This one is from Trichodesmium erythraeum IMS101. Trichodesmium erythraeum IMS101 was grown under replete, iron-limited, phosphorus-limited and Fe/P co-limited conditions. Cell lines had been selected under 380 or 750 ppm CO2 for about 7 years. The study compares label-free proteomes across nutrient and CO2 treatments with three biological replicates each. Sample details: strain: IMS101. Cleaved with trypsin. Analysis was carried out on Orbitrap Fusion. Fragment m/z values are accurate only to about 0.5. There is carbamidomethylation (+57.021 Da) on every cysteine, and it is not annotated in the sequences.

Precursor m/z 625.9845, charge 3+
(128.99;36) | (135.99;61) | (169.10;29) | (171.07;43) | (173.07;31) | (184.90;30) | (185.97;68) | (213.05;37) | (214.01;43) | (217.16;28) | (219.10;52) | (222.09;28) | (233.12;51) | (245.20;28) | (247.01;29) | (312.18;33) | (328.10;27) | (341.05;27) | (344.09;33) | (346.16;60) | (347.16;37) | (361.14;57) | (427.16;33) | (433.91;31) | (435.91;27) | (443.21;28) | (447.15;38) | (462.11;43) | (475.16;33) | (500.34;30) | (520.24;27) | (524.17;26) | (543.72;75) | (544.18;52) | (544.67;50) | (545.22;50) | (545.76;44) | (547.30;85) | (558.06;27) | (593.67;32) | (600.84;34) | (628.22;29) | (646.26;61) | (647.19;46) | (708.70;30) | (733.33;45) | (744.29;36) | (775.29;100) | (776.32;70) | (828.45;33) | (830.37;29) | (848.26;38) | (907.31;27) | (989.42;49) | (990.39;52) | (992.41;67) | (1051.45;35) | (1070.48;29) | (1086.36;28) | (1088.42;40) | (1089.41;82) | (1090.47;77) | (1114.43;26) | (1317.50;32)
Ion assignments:
1089.41: y10
776.32: y7
185.97: a2
992.41: y9
361.14: b3
214.01: b2
462.11: y4
347.16: y3
128.99: y1-H2O
1317.50: y12
708.70: y13^2
443.21: b8^2 or b4-NH3
First choice: NVM[+15.9949]VVLDPSEEGKN[+0.9840]SLK
ID confidence: very likely, 95%
Modified residues: oxidation on M3 and deamidation on N14
Elemental formula: C79H134N20O30S
Theoretical neutral mass: 1874.9295 Da
Precursor error: +1.1 ppm
Intensity explained: 22%
Bond coverage: 9 of 16
From protein: UspA (Tery_4503, Q10W85)
Protein positions: 142-158
Taxon: Trichodesmium erythraeum
Observed mass: 1874.932 Da
Order taken from the database: N1-V2, L6-D7, S9-E10, E11-K13, S15-K17